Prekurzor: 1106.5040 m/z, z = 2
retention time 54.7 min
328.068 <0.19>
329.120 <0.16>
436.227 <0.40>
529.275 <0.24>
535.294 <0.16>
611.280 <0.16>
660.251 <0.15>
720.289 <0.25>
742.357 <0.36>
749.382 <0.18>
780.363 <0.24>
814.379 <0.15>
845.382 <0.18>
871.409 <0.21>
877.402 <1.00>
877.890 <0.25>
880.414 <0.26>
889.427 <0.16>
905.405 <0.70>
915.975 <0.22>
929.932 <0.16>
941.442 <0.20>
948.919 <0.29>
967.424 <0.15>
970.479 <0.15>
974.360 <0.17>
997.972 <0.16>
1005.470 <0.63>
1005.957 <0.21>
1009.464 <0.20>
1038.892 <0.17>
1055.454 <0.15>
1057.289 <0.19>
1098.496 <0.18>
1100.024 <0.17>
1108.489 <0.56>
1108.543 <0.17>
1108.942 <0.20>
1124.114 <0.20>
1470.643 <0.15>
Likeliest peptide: AMLSGPGQFAENETN[Deamidated]EVNFR
Certainty: very likely
Modified residues: deamidation on N15; Formula: C94H142N26O34S; Monoisotopic mass: 2210.9902 Da; Share of listed intensity explained: 35%; Backbone bonds with an ion: 9 of 19; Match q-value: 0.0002
Interpreted peaks: y3 at 436.227; y4 at 535.294; b8 at 742.357; b9-H2O at 871.409; y7 at 880.414; b9 at 889.427; y16(2+) at 905.405; y17(2+) at 948.919; y18(2+) at 1005.470; y8 at 1009.464; y12 at 1470.643

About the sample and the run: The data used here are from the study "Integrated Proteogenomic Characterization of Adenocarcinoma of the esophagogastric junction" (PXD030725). Organism(s): Homo sapiens. Recorded for this sample: material: esophagogastric junction tissue. Peptides were generated by digestion with trypsin. The mass spectrometer used for acquisition was autoflex.